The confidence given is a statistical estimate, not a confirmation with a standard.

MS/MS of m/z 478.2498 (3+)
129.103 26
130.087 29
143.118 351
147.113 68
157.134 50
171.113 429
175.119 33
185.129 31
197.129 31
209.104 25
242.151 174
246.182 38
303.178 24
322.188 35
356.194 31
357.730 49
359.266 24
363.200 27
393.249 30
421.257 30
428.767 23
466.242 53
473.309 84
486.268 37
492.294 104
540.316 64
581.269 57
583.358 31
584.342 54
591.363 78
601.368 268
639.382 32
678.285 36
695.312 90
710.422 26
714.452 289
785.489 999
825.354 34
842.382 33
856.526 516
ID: AHLVAVFNDYQR, probability 90%
Elemental formula: C65H97N19O18; Matched intensity: 14%; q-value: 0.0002; From protein: Annexin (Anxa11, G3HHA9); Species: Cricetulus griseus; Order not fixed by the main ion series: A1-H2
Ion assignments: 492.29 b5, 695.31 y5, 591.36 b6, 581.27 y4, 466.24 y3, 678.29 y5-NH3, 322.19 b3, 825.35 y6-NH3, 175.12 y1, 842.38 y6, 421.26 b4, 209.10 b2, 303.18 y2
Another precursor seems to contribute: VAALQNLVK/2 at m/z 478.30, with 147.11 y1, 171.11 b2, 242.15 b3, 246.18 y2, 359.27 y3, 473.31 y4, 601.37 y5, 710.42 b7, 714.45 y6, 785.49 y7, 856.53 y8

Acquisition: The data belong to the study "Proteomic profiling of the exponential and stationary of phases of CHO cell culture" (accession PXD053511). Taxonomy: Cricetulus griseus. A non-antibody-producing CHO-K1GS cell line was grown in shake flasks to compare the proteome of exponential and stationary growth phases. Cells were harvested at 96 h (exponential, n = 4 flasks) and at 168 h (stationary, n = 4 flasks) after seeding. The enzyme used for digestion was trypsin. Which instrument and fragmentation? Orbitrap Eclipse and HCD.